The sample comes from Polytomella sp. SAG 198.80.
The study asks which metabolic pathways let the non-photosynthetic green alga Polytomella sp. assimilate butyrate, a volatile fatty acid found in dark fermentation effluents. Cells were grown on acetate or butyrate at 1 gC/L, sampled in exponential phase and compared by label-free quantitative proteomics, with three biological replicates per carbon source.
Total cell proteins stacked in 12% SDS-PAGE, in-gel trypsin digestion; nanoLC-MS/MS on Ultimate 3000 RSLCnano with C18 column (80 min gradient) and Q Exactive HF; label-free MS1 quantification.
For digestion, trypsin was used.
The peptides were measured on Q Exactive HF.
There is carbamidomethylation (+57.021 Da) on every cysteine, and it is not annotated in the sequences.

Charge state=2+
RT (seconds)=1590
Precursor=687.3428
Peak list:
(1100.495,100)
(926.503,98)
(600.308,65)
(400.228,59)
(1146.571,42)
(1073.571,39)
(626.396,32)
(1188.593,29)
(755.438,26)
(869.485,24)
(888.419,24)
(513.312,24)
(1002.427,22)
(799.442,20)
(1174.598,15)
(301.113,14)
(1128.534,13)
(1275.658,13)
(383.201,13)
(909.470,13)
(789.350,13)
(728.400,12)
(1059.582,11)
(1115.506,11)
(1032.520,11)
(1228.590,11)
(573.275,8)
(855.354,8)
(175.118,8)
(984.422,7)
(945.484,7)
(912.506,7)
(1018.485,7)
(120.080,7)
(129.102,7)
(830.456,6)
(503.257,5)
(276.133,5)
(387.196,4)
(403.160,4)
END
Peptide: ANDFGNEIIPGAR
Estimated confidence: 99%
Other candidates: n/a
Chemical formula: C59H92N18O20 | Mass error: -1.8 ppm | Share of listed intensity explained: 47% | Bonds covered: 10 of 12
Assigned peaks: y1 at 175.118, y4 at 400.228, y5 at 513.312, y6 at 626.396, y7 at 755.438, y8 at 869.485, y9 at 926.503, y10 at 1073.571, y11 at 1188.593, b3 at 301.113, b11 at 1128.534, y4-NH3 at 383.201, y9-NH3 at 909.470, immonium F at 120.080